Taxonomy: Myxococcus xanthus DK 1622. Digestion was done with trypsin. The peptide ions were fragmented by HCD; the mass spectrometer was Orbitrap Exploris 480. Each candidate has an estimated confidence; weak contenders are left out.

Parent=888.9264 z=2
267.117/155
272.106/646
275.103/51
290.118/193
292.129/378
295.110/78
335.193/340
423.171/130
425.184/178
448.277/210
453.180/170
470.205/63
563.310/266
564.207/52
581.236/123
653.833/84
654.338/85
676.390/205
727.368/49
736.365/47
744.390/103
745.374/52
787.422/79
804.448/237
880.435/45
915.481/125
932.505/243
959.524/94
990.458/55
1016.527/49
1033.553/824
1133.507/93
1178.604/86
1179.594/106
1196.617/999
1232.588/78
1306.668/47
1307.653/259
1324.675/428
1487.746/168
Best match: ASMYQYTQQLDLTSK
Confidence in the match: high
Lower-ranked matches: -
PTMs: none | Molecular formula: C77H121N19O27S | Matched intensity: 90% | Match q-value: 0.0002 | From protein: Type III secretion apparatus protein, YscI/HrpB family (MXAN_2438, Q1D9L5) | Precursor neutral mass: 1775.838 Da | Cleavage: one end was not made by the enzyme
Peak assignments:
- internal MY-CO, 267.117
- b3-H2O, 272.106
- b3, 290.118
- internal YQ, 292.129
- internal MY, 295.110
- y3, 335.193
- internal MYQ, 423.171
- a4, 425.184
- y4, 448.277
- b4, 453.180
- y5, 563.310
- b5, 581.236
- y11-H2O++, 653.833
- y11-H2O++ isotope, 654.338
- y6, 676.390
- y7-NH3, 787.422
- y7, 804.448
- y8-NH3, 915.481
- y8, 932.505
- y9-NH3, 1016.527
- y9, 1033.553
- y10-H2O, 1178.604
- y10-NH3, 1179.594
- y10, 1196.617
- y11-H2O, 1306.668
- y11-NH3, 1307.653
- y11, 1324.675
- y12, 1487.746